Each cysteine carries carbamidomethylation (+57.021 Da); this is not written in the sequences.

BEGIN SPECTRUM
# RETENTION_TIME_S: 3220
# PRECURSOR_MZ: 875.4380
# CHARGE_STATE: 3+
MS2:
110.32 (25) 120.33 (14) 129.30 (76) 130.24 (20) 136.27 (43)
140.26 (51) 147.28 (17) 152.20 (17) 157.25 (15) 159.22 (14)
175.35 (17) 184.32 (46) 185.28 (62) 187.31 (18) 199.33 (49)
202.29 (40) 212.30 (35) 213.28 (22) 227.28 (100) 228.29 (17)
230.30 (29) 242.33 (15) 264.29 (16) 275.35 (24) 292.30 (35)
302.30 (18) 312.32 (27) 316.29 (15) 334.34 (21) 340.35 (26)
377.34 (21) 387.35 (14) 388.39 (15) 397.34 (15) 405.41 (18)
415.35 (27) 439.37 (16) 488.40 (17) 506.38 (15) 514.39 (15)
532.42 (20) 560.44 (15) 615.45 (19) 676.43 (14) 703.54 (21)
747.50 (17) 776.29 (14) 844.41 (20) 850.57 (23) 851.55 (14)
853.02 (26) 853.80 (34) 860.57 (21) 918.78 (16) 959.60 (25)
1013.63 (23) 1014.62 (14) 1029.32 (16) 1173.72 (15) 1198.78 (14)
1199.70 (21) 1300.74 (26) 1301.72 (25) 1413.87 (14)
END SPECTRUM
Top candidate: QTPEIGYMPGHLTWYFGEELKK (99%)
Modifications: none
Mass error: +5.4 ppm
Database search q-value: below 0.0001
Protein: Protein/nucleic acid deglycase HchA (hchA, Q8XB78)
Location: 216-237
Organism: Escherichia coli
Precursor neutral mass: 2623.292 Da
Labelled peaks:
110.32,Imm-H
120.33,Imm-F
129.30,y1-H2O
136.27,Imm-Y
147.28,y1
159.22,Imm-W
202.29,a2
212.30,b2-H2O
230.30,b2
275.35,y2
388.39,y3
439.37,b4-NH3
703.54,y6
776.29,y12^2
850.57,y7
851.55,y7+i
853.02,y14^2
918.78,y15^2
1013.63,y8
1014.62,y8+i
1199.70,y9
1300.74,y10
1301.72,y10+i
1413.87,y11

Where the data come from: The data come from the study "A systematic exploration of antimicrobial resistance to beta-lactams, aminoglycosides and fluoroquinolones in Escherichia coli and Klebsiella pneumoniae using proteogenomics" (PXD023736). The sample was obtained from Escherichia coli. Recorded for this sample: material: cell pellet; medium: Mueller-Hinton II broth; time: overnight culture. Digestion: trypsin. The measurements used Orbitrap Fusion Lumos as the mass spectrometer and HCD for fragmentation. The fragment scans are low resolution (about ±0.5 m/z).